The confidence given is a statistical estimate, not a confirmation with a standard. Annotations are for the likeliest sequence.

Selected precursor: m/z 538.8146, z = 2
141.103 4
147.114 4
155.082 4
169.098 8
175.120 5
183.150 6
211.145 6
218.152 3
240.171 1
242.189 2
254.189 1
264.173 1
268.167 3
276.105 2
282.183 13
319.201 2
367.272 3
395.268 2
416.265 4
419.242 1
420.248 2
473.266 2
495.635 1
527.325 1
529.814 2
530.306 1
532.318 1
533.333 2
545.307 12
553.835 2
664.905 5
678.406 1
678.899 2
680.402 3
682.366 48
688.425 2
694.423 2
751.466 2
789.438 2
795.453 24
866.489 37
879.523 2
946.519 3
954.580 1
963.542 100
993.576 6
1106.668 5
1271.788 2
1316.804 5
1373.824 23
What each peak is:
141.103 int PA-CO
169.098 int PA
175.120 y1
183.150 a2
211.145 b2
254.189 a3
264.173 b3-H2O
282.183 b3
367.272 a4
395.268 b4
416.265 y3
419.242 int PAIH
473.266 y8-H2O^2
529.814 precursor-H2O^2
530.306 precursor-NH3^2
545.307 y4
682.366 y5
795.453 y6
866.489 y7
946.519 y8-NH3
963.542 y8
Candidate: LPAIHEQLR
Confidence: 0.99
Modified residues: none
Formula: C48H81N15O13
Calculated mass: 1075.6138 Da
Share of listed intensity explained: 75%
Backbone bonds with an ion: 7 of 8
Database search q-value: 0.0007
Taxon: Homo sapiens
Termini: one end was not made by the enzyme

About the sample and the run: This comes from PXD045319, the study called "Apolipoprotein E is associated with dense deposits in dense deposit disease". The material is from Homo sapiens. The sample: material: laser-microdissected glomeruli (FFPE kidney biopsy); clinical group: dense deposit disease. Digestion was done with trypsin.